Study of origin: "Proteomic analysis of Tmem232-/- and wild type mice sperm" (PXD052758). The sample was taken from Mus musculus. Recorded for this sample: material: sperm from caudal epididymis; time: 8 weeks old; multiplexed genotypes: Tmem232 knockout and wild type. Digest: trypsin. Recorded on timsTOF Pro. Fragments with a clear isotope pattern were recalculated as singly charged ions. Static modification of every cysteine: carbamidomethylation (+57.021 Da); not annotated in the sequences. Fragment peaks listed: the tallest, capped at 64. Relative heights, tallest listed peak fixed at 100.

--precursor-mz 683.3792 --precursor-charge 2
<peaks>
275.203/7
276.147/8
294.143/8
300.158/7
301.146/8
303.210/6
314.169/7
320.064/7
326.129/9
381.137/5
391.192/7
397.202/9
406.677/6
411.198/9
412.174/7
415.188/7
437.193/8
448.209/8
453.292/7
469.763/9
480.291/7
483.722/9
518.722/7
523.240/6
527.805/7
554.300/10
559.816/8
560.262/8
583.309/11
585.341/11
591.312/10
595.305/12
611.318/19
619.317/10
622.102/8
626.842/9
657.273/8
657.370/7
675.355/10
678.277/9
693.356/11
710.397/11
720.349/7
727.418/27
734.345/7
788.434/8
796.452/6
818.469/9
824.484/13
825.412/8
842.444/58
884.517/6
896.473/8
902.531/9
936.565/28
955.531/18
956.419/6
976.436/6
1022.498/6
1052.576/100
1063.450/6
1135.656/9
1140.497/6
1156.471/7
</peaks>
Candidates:
* LAEPLDAAQPGKR | very strong, 99%
Mass error: +1.9 ppm | Intensity explained: 37% | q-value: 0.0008 | Termini: one end was not made by the enzyme | Order taken from the database: Q9-G11, K12-R13
Explained peaks:
<peaks>
275.203/7 "?"
276.147/8 "?"
294.143/8 "?"
300.158/7 "?"
301.146/8 "?"
303.210/6 "y2+"
314.169/7 "b3+"
320.064/7 "?"
326.129/9 "?"
381.137/5 "?"
391.192/7 "?"
397.202/9 "?"
406.677/6 "?"
411.198/9 "?"
412.174/7 "?"
415.188/7 "?"
437.193/8 "?"
448.209/8 "?"
453.292/7 "?"
469.763/9 "?"
480.291/7 "?"
483.722/9 "?"
518.722/7 "?"
523.240/6 "?"
527.805/7 "?"
554.300/10 "?"
559.816/8 "?"
560.262/8 "?"
583.309/11 "?"
585.341/11 "y5+"
591.312/10 "y11++"
595.305/12 "?"
611.318/19 "?"
619.317/10 "?"
622.102/8 "?"
626.842/9 "y12++"
657.273/8 "?"
657.370/7 "?"
675.355/10 "?"
678.277/9 "?"
693.356/11 "?"
710.397/11 "y7-NH3+"
720.349/7 "?"
727.418/27 "y7+"
734.345/7 "?"
788.434/8 "?"
796.452/6 "?"
818.469/9 "?"
824.484/13 "?"
825.412/8 "y8-NH3+"
842.444/58 "y8+"
884.517/6 "?"
896.473/8 "?"
902.531/9 "?"
936.565/28 "?"
955.531/18 "y9+"
956.419/6 "?"
976.436/6 "?"
1022.498/6 "?"
1052.576/100 "y10+"
1063.450/6 "?"
1135.656/9 "?"
1140.497/6 "?"
1156.471/7 "?"
</peaks>